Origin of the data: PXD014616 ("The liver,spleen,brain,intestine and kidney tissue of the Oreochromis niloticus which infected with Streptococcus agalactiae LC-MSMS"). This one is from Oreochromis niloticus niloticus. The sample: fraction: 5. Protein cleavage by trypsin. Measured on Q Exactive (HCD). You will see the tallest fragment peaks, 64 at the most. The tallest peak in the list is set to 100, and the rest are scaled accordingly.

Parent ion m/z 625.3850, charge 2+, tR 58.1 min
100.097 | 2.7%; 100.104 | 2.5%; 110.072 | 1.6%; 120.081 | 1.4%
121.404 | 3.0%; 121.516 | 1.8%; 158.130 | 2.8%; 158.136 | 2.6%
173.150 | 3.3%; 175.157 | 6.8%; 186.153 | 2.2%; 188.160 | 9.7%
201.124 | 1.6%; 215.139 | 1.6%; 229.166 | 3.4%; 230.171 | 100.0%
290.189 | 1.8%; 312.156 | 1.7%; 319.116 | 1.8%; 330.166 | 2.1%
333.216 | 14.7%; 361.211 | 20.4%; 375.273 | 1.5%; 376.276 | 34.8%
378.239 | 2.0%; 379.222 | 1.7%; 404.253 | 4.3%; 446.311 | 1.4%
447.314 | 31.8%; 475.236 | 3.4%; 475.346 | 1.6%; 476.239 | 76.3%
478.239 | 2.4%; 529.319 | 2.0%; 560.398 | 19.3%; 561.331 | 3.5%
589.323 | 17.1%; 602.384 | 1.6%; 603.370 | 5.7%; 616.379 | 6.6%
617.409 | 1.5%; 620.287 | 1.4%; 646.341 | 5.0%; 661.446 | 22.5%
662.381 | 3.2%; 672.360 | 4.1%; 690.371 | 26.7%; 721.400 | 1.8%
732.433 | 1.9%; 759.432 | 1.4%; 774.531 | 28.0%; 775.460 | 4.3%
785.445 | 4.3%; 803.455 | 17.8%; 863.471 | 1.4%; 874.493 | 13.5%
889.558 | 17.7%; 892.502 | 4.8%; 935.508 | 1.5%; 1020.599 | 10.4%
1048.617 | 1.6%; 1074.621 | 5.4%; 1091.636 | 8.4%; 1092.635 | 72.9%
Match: [TMT6plex]-MDLTLAK[TMT6plex], 0.99
Modified residues: a TMT 6/10/11-plex tag on the N-terminus and a TMT 6/10/11-plex tag on K7
Calculated mass: 1248.7517 Da
Precursor mass error: +3.0 ppm
Matched intensity: 71%
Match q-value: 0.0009
Source protein: Bactericidal permeability-increasing protein (LOC100695019, A0A669CGK3)
Location: 400-406
Taxon: Oreochromis niloticus
Precursor neutral mass: 1248.755 Da
Ions assigned:
100.097 | 2.7% "n/a"; 100.104 | 2.5% "n/a"; 110.072 | 1.6% "n/a"; 120.081 | 1.4% "n/a"
121.404 | 3.0% "n/a"; 121.516 | 1.8% "n/a"; 158.130 | 2.8% "n/a"; 158.136 | 2.6% "n/a"
173.150 | 3.3% "n/a"; 175.157 | 6.8% "n/a"; 186.153 | 2.2% "n/a"; 188.160 | 9.7% "n/a"
201.124 | 1.6% "n/a"; 215.139 | 1.6% "LT internal"; 229.166 | 3.4% "n/a"; 230.171 | 100.0% "intact tag"
290.189 | 1.8% "n/a"; 312.156 | 1.7% "DLT-H2O internal"; 319.116 | 1.8% "n/a"; 330.166 | 2.1% "DLT internal"
333.216 | 14.7% "a1"; 361.211 | 20.4% "b1"; 375.273 | 1.5% "n/a"; 376.276 | 34.8% "y1"
378.239 | 2.0% "n/a"; 379.222 | 1.7% "n/a"; 404.253 | 4.3% "n/a"; 446.311 | 1.4% "n/a"
447.314 | 31.8% "y2"; 475.236 | 3.4% "n/a"; 475.346 | 1.6% "n/a"; 476.239 | 76.3% "b2"
478.239 | 2.4% "n/a"; 529.319 | 2.0% "n/a"; 560.398 | 19.3% "y3"; 561.331 | 3.5% "a3"
589.323 | 17.1% "b3"; 602.384 | 1.6% "n/a"; 603.370 | 5.7% "n/a"; 616.379 | 6.6% "prec-H2O²⁺"
617.409 | 1.5% "n/a"; 620.287 | 1.4% "n/a"; 646.341 | 5.0% "n/a"; 661.446 | 22.5% "y4"
662.381 | 3.2% "a4"; 672.360 | 4.1% "b4-H2O"; 690.371 | 26.7% "b4"; 721.400 | 1.8% "n/a"
732.433 | 1.9% "n/a"; 759.432 | 1.4% "n/a"; 774.531 | 28.0% "y5"; 775.460 | 4.3% "a5"
785.445 | 4.3% "b5-H2O"; 803.455 | 17.8% "b5"; 863.471 | 1.4% "n/a"; 874.493 | 13.5% "b6"
889.558 | 17.7% "y6"; 892.502 | 4.8% "n/a"; 935.508 | 1.5% "n/a"; 1020.599 | 10.4% "n/a"
1048.617 | 1.6% "n/a"; 1074.621 | 5.4% "n/a"; 1091.636 | 8.4% "n/a"; 1092.635 | 72.9% "n/a"